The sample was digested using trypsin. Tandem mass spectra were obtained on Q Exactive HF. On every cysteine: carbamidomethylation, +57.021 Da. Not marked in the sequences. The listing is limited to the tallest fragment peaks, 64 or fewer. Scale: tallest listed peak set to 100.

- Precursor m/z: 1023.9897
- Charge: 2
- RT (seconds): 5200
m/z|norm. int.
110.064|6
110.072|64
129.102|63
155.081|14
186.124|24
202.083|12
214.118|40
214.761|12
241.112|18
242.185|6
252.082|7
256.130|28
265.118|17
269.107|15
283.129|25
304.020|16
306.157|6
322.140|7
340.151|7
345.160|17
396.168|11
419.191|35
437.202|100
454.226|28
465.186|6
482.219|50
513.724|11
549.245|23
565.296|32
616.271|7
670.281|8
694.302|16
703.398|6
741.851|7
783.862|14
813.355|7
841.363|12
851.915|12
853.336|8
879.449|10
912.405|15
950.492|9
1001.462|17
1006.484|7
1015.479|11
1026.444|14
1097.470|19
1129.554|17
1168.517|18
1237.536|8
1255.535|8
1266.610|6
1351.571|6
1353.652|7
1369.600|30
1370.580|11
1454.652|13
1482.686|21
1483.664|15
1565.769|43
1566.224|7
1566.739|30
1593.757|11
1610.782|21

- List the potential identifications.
  NVMHPDFANAASNLKPGTY (confidence 0.99)

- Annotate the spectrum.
  283.129 y2
340.151 y3
437.202 y4
565.296 y5
879.449 y8
950.492 y9
1565.769 y15
851.915 y16^2
214.118 b2
345.160 b3
482.219 b4
694.302 b6
841.363 b7
912.405 b8
1026.444 b9
513.724 b9^2
1097.470 b10
549.245 b10^2
1168.517 b11
1255.535 b12
1369.600 b13
1482.686 b14
741.851 b14^2
1610.782 b15
265.118 y2-H2O
322.140 y3-H2O
419.191 y4-H2O
465.186 b4-NH3
1237.536 b12-H2O
1351.571 b13-H2O
1593.757 b15-NH3
186.124 a2
454.226 a4
1015.479 precursor-NH3^2
155.081 internal PG
202.083 internal SN
241.112 internal MH-CO
242.185 internal LK
256.130 internal PGT
269.107 internal MH
616.271 internal PDFANA
110.072 imm(H)

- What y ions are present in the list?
  y2, y3, y4, y5, y8, y9, y15 and y16.

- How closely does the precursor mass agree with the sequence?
  The error is +0.9 ppm relative to the theoretical m/z of 1023.9887.

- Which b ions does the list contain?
  b2, b3, b4, b6, b7, b8, b9, b10, b11, b12, b13, b14 and b15.

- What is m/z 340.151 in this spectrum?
  Identity of m/z 340.151: y3 - the last 3 residues (GTY), charge 1+.